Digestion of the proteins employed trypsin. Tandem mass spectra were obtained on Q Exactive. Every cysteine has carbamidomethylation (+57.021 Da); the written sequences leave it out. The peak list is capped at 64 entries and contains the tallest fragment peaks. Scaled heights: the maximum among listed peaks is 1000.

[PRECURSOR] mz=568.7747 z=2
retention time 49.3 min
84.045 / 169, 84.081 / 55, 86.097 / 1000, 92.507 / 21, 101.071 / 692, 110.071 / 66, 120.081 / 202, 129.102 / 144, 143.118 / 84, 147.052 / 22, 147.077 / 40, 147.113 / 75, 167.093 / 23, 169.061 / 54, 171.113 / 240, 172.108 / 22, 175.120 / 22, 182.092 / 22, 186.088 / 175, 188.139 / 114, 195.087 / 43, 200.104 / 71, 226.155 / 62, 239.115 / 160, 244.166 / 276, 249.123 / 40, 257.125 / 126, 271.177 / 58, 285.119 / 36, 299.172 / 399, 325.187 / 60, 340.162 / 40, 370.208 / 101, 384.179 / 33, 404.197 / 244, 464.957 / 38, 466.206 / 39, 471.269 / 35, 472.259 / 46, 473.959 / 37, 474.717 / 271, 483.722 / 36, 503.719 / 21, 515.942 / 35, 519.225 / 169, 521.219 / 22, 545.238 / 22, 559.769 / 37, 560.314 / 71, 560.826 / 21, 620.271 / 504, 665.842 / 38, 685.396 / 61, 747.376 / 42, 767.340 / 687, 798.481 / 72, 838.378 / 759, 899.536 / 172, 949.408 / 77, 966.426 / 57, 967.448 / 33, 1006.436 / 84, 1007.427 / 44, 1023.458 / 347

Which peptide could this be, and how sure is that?
LGQAFTDCPK
ID confidence: 99%

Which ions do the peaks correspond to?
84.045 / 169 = Q-NH3 immonium, 84.081 / 55 = K-NH3 immonium, 86.097 / 1000 = L/I immonium, 92.507 / 21 = ?, 101.071 / 692 = Q immonium, 110.071 / 66 = ?, 120.081 / 202 = F immonium, 129.102 / 144 = y(1)-H2O, 143.118 / 84 = a(2), 147.052 / 22 = ?, 147.077 / 40 = ?, 147.113 / 75 = y(1), 167.093 / 23 = ?, 169.061 / 54 = ?, 171.113 / 240 = b(2), 172.108 / 22 = internal QA-CO, 175.120 / 22 = ?, 182.092 / 22 = ?, 186.088 / 175 = internal GQ, 188.139 / 114 = ?, 195.087 / 43 = ?, 200.104 / 71 = internal QA, 226.155 / 62 = y(2)-H2O, 239.115 / 160 = ?, 244.166 / 276 = y(2), 249.123 / 40 = internal FT, 257.125 / 126 = internal GQA, 271.177 / 58 = a(3), 285.119 / 36 = ?, 299.172 / 399 = b(3), 325.187 / 60 = ?, 340.162 / 40 = ?, 370.208 / 101 = b(4), 384.179 / 33 = ?, 404.197 / 244 = y(3), 464.957 / 38 = ?, 466.206 / 39 = ?, 471.269 / 35 = ?, 472.259 / 46 = ?, 473.959 / 37 = ?, 474.717 / 271 = y(8)-H2O 2+, 483.722 / 36 = y(8) 2+, 503.719 / 21 = y(9)-NH3 2+, 515.942 / 35 = ?, 519.225 / 169 = y(4), 521.219 / 22 = ?, 545.238 / 22 = ?, 559.769 / 37 = p-H2O 2+, 560.314 / 71 = ?, 560.826 / 21 = ?, 620.271 / 504 = y(5), 665.842 / 38 = ?, 685.396 / 61 = ?, 747.376 / 42 = ?, 767.340 / 687 = y(6), 798.481 / 72 = ?, 838.378 / 759 = y(7), 899.536 / 172 = ?, 949.408 / 77 = y(8)-NH3, 966.426 / 57 = ?, 967.448 / 33 = ?, 1006.436 / 84 = y(9)-NH3, 1007.427 / 44 = ?, 1023.458 / 347 = y(9)

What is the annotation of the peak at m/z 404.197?
m/z 404.197: y(3), the last 3 residues (CPK), charge 1+.